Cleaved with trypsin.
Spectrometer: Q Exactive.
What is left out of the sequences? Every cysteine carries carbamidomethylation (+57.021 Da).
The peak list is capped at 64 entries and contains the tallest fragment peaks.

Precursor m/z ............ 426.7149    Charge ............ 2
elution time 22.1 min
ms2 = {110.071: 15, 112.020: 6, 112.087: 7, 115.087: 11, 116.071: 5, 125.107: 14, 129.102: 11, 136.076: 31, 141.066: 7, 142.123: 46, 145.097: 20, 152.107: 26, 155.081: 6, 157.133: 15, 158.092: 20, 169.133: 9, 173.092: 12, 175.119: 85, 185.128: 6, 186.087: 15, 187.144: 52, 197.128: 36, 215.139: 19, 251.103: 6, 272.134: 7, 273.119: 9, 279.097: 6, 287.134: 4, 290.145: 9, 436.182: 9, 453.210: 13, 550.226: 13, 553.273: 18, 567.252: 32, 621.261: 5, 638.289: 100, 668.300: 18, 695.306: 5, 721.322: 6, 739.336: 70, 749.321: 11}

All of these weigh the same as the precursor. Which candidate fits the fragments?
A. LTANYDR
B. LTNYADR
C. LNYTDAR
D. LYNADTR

Answer A: LTANYDR. b and y ions matched to peaks: 7 for A, 5 for B, 2 for C and 2 for D.

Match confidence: 0.99
Fragment matches: 112.087 -> R-17 immonium; 136.076 -> Y immonium; 145.097 -> int. TA-28; 155.081 -> int. TA-18; 158.092 -> y1-17; 173.092 -> int. TA; 175.119 -> y1; 186.087 -> int. AN; 187.144 -> a2; 197.128 -> b2-18; 215.139 -> b2; 251.103 -> int. YD-28; 272.134 -> y2-18; 273.119 -> y2-17; 279.097 -> int. YD; 287.134 -> int. TAN; 290.145 -> y2; 436.182 -> y3-17; 453.210 -> y3; 550.226 -> y4-17; 567.252 -> y4; 621.261 -> y5-17; 638.289 -> y5; 721.322 -> y6-18; 739.336 -> y6